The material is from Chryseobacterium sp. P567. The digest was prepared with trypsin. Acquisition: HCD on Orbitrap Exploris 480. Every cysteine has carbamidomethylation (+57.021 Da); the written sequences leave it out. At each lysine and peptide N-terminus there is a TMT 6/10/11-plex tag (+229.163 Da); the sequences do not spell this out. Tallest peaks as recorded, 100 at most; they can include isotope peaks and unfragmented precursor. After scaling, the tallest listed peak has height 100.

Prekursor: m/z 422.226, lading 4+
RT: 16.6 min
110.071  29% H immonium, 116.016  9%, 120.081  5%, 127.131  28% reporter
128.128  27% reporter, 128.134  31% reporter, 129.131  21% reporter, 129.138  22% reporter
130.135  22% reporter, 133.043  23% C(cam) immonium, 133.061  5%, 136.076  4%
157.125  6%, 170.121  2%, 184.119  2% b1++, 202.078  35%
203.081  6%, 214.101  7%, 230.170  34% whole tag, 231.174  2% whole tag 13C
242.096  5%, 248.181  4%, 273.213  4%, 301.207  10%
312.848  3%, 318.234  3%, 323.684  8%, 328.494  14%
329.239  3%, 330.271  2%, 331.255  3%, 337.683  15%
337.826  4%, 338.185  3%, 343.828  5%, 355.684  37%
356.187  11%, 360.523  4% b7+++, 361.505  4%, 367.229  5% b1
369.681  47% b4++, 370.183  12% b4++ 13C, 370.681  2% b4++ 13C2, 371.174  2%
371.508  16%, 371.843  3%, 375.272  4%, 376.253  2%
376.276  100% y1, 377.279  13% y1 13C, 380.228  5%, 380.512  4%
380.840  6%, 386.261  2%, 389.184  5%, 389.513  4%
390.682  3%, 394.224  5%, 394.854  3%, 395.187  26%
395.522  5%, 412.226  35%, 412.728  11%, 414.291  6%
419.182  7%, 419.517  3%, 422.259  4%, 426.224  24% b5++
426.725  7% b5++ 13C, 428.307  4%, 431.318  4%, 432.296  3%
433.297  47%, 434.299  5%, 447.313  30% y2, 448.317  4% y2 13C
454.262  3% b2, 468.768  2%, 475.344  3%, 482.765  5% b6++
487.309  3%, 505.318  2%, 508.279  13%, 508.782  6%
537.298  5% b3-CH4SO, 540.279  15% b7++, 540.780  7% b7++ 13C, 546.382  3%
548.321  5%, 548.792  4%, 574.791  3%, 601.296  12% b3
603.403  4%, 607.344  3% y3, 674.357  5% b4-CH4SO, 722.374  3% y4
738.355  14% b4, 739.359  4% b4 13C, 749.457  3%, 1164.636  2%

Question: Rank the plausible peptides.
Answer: HSM[Oxidation]HIIDCAK - 99%

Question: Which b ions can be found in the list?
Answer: b1, b2, b3, b4, b5, b6 and b7.

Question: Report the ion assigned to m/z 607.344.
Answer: m/z 607.344 is labelled y3, which refers to the last 3 residues (CAK), charge 1+.